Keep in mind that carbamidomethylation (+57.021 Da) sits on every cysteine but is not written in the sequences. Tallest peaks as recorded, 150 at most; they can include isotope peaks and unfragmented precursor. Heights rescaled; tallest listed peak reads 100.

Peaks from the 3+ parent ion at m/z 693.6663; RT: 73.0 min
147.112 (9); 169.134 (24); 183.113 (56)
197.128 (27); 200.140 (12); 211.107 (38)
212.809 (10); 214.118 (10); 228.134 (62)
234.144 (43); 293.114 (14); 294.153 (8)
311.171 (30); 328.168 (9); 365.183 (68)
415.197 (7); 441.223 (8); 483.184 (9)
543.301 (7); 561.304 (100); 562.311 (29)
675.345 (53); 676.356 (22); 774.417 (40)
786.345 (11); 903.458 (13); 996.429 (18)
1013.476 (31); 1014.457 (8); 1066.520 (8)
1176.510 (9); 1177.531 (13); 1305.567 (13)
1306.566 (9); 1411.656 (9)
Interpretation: LNFGVHSEEYEVNPVMSK, probability 99%
Modifications: none | Molecular formula: C92H139N23O30S | Monoisotopic mass: 2077.9779 Da | Precursor error: -0.4 ppm | Residues the ladder does not order: L1-N2, F3-E9, P14-V15
Marked peaks:
147.11 → y1
169.13 → internal PV-CO
197.13 → internal PV
200.14 → a2
211.11 → b2-NH3
214.12 → internal VN
228.13 → b2
234.14 → y2
293.11 → internal EY
294.15 → internal GVH
311.17 → internal VNP
328.17 → internal PVM
365.18 → y3
415.20 → b4-NH3
441.22 → internal FGVH
483.18 → internal HSEE
543.30 → y5-H2O
561.30 → y5
562.31 → y5 13C
675.35 → y6
774.42 → y7
903.46 → y8
996.43 → b9-NH3
1013.48 → b9
1066.52 → y9
1305.57 → b11
1306.57 → b11 13C

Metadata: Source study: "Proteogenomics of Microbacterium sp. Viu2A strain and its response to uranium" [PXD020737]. Sample origin: Microbacterium sp. Sample details: strain: Viu2A. Digestion of the proteins employed trypsin. The measurements were made on Q Exactive HF.